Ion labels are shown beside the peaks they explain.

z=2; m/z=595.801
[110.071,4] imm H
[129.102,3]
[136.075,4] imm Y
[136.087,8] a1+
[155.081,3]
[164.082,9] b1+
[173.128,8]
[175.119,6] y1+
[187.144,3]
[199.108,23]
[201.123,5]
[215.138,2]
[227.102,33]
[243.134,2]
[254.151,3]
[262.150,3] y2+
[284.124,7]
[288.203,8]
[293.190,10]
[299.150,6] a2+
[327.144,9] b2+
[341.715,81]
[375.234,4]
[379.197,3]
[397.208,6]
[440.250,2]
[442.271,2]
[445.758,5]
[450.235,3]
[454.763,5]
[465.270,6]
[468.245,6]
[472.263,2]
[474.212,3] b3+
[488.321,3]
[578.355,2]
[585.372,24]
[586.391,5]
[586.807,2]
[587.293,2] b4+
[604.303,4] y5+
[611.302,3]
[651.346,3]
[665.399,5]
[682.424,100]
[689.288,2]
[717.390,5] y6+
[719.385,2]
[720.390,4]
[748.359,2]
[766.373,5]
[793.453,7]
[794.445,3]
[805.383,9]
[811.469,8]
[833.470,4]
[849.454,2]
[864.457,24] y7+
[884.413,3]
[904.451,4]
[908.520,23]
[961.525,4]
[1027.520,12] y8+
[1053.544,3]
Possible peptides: {"[+26.0157]-HYFIEVNSR": "very likely, 85%", "anything else": "long shot, 15%"}
Bonds covered: 6 of 8; Order not fixed by the main ion series: E5-N7

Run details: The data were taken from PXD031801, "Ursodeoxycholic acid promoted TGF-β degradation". The origin of the sample is Mus musculus. Sample details: strain: HEK293T; material: immunoprecipitate from cells. Peptides were generated by digestion with trypsin. Fragmentation by HCD; spectra measured on Orbitrap Fusion Lumos.